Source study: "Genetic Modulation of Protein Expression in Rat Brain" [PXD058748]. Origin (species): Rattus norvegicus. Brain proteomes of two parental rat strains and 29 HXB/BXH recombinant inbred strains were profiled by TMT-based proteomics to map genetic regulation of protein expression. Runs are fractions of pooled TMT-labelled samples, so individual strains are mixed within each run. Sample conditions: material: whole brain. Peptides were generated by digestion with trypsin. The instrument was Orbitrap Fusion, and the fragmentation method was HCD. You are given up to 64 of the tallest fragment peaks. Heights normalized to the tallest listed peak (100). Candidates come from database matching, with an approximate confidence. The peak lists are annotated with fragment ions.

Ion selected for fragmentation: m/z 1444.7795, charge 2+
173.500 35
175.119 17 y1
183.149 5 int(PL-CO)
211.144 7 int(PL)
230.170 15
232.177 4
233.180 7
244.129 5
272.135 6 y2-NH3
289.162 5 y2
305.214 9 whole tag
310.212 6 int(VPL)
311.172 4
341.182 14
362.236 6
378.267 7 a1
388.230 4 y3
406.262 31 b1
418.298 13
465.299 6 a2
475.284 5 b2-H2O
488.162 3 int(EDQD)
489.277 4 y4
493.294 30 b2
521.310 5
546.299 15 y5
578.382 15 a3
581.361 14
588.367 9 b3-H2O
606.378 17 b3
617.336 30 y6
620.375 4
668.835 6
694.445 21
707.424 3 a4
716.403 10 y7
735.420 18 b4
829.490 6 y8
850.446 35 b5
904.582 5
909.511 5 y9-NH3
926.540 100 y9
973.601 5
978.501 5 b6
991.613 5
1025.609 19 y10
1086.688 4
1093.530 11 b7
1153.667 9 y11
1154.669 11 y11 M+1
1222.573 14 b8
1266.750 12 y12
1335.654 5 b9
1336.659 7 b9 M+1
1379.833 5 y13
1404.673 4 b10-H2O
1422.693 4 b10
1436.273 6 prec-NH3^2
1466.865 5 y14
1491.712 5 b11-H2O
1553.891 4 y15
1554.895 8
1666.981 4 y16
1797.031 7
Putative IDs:
- [TMTpro]-TSIEDQDELSSLLQVPLVAGTVNR | high, 99%
Molecular formula: C118[13C]7H211N31[15N]2O44
Calculated monoisotopic mass: 2887.5463 Da
Error: -0.6 ppm
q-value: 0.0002
From protein: Eukaryotic translation initiation factor 6 (Eif6, Q3KRD8)
Organism: Rattus norvegicus
Precursor neutral mass: 2887.544 Da
Order taken from the database: none